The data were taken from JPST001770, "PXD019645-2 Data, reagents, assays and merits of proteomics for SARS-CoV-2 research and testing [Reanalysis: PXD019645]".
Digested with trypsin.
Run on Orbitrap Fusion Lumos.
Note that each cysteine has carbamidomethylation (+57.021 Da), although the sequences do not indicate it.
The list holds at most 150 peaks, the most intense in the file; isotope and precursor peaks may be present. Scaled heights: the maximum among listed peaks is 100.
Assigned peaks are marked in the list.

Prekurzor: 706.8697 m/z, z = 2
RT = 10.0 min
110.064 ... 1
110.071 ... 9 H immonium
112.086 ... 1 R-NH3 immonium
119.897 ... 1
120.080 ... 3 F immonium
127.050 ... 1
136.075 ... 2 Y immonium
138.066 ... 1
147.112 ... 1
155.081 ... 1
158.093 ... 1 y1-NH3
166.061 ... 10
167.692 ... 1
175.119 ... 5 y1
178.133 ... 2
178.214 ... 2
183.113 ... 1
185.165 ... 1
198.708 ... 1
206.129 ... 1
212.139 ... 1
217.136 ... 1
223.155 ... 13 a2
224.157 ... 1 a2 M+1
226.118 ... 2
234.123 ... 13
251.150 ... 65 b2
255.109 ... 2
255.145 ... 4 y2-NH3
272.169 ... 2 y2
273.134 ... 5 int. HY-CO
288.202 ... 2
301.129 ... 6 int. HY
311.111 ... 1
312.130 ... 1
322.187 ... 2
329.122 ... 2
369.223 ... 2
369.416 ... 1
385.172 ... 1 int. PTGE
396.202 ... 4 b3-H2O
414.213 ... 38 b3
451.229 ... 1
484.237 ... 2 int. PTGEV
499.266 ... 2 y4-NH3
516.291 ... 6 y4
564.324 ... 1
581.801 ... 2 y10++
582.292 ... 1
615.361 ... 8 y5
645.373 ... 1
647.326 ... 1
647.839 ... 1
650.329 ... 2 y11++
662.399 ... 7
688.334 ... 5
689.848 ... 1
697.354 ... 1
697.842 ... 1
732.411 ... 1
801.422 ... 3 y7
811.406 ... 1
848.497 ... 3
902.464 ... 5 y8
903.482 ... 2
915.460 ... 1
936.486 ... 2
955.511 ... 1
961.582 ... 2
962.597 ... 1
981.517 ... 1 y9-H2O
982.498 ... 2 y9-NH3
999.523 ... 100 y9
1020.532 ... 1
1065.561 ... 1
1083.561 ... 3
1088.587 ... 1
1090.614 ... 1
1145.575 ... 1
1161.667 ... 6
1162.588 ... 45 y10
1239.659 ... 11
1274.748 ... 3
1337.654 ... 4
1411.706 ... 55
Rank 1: LHYPTGEVPFPR
Estimated confidence: 99%
Modifications: none
Molecular formula: C67H97N17O17
Explained intensity: 65%
Bonds covered: 9 of 11
Likely interfering peptide: HLAELSVPPVPPR [z=2] - 322.187 b3, 369.223 y3, 451.229 b4, 662.399 y6, 848.497 y8, 961.582 y9, 1161.667 y11, 1274.748 y12